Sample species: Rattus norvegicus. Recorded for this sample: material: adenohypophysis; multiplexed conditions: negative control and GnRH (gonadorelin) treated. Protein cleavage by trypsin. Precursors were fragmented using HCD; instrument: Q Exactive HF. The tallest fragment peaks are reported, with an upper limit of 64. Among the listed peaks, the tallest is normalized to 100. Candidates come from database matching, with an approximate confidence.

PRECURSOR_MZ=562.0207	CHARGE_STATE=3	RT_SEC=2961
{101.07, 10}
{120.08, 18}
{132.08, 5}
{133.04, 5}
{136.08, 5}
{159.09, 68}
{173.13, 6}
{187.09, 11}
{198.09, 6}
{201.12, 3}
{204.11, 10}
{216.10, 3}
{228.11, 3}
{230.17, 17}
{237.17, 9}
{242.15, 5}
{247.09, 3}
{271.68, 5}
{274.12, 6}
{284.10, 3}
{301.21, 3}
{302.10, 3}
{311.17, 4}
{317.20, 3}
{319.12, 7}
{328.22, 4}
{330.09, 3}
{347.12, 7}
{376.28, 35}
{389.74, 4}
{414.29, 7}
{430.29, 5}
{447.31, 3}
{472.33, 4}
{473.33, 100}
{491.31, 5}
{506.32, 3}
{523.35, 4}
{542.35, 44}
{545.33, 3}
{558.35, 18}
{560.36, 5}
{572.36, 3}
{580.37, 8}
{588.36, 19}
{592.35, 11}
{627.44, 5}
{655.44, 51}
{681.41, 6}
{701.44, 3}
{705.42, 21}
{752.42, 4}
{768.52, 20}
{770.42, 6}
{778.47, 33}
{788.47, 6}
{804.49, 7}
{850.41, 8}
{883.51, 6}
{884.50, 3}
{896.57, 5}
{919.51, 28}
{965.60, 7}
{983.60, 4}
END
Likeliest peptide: (tmt)-ALQILQSIDPK(tmt) - almost certain, 99%
PTMs: a TMT 6/10/11-plex tag on the N-terminus and a TMT 6/10/11-plex tag on K11
Elemental formula: C71[13C]8H136N16[15N]2O21
Intensity explained: 50%
Backbone bonds with an ion: 10 of 10
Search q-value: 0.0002
Source protein: Signal transducing adapter molecule 2 (Stam2, Q5XHY7)
Protein positions: 300-310
Taxon: Rattus norvegicus
Measured neutral mass: 1683.040 Da
Fragment assignments:
473.33: y2+
655.44: b4+
542.35: b3+
376.28: y1+
768.52: b5+
588.36: y3+
230.17: cleaved tag
101.07: Imm-Q
237.17: y2++
414.29: b2+
965.60: b7-H2O+
788.47: y5+
198.09: QS-H2O internal
173.13: SI-CO internal
242.15: LQ internal
627.44: a4+
896.57: b6+
983.60: b7+
201.12: SI internal
216.10: QS internal
301.21: b1+
701.44: y4+